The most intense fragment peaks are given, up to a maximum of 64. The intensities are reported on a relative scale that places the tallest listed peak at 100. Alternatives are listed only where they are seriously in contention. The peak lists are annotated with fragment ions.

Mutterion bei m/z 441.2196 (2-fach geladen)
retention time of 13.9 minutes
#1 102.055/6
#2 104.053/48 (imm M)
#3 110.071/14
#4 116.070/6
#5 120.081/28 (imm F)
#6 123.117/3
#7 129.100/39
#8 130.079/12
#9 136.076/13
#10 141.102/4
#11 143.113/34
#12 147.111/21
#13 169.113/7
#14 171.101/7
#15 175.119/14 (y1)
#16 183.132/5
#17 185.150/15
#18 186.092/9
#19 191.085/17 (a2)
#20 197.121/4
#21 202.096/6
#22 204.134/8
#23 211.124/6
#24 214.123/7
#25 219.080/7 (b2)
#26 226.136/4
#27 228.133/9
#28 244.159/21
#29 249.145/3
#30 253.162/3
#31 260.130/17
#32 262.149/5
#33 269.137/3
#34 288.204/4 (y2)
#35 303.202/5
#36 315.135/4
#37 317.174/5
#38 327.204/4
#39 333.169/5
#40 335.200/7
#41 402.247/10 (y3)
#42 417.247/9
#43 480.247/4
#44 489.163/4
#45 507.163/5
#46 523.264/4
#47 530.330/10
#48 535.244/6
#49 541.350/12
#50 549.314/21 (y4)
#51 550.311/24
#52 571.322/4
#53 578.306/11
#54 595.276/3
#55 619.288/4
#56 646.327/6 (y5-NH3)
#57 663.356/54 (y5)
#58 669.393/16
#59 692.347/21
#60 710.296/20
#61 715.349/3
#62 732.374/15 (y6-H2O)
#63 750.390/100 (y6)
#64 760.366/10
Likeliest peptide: MSNFNIR
Certainty: 99%
Not ruled out: none in contention
Molecular formula: C37H60N12O11S
Calculated mass: 880.4225 Da
Precursor mass error: +2.4 ppm

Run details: Protein cleavage by trypsin.